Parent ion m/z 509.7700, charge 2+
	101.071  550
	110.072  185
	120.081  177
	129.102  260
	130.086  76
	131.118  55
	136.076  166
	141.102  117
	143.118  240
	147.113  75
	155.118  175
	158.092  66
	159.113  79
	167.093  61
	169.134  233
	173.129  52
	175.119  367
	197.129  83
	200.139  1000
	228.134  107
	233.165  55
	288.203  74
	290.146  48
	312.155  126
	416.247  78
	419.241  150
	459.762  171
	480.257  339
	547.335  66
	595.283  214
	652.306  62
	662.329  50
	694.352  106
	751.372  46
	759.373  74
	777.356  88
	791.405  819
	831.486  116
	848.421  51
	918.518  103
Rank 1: [Carbamidomethyl]-AVPVDYAAR
ID confidence: fair, 70%
Not ruled out: something else - speculative, 30%
Observed mass: 1017.525 Da
Peak annotations:
101.071 a1
136.076 imm Y
158.092 y1-NH3
169.134 internal VP-CO
175.119 y1
197.129 internal VP
200.139 a2
228.134 b2
312.155 internal PVD
480.257 y4
595.283 y5
694.352 y6
791.405 y7

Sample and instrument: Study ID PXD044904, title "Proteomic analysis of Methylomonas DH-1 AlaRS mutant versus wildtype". Organism: Methylomonas sp. Sample conditions: strain: DH-1; material: cells; medium: nitrate mineral salts medium with 20% methane. Peptides were generated by digestion with trypsin. Run on Q Exactive Plus, fragmented with HCD.